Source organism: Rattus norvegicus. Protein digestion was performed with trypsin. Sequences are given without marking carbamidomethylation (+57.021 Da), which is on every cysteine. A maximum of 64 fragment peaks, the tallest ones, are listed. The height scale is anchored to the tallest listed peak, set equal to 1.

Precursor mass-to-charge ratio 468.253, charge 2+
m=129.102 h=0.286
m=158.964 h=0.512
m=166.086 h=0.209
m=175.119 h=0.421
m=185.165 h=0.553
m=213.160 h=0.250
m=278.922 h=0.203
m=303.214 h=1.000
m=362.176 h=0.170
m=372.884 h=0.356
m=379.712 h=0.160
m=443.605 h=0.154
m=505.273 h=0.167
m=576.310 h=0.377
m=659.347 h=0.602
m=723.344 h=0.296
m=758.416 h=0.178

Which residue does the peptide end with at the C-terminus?
That is arginine (R).

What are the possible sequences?
IVM(+15.99)ASDKR
Certainty: confident, 99%
Not ruled out: none

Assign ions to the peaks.
* 175.119 = y1+
* 303.214 = y2+
* 505.273 = y4+
* 576.310 = y5+
* 723.344 = y6+
* 362.176 = y6++
* 213.160 = b2+
* 659.347 = y6-CH4SO+
* 758.416 = y7-CH4SO+
* 185.165 = a2+

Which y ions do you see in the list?
y1, y2, y4, y5 and y6.